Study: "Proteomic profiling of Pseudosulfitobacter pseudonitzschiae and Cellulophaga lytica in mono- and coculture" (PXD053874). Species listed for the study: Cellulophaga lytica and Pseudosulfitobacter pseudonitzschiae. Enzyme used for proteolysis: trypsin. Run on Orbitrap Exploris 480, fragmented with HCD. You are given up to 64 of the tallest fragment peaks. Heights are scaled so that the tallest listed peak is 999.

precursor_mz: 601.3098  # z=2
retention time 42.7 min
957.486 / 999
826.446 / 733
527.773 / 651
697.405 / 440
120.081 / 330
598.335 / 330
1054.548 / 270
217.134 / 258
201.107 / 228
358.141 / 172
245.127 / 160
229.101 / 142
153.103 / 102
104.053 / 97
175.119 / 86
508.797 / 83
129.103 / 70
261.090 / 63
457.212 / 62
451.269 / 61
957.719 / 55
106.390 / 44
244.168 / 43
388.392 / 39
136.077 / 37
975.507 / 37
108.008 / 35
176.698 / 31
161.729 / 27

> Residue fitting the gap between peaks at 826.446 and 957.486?
Subtraction gives 131.040, which matches the residue mass of methionine (M) (131.040).

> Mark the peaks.
y1 175.119 | y3 451.269 | y4 598.335 | y5 697.405 | y6 826.446 | y7 957.486 | y8 1054.548 | y8++ 527.773 | b2 245.127 | a2 217.134 | internal PM-CO 201.107 | internal PM 229.101 | internal ME 261.090 | internal PME 358.141 | internal PMEV 457.212 | Imm-M 104.053 | Imm-F 120.081 | Imm-Y 136.077

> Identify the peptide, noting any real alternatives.
1) FPMEVFYLR (99%)

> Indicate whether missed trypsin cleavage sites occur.
None were missed.

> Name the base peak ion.
That's y7 at m/z 957.486, in other words the last 7 residues (MEVFYLR), charge 1+.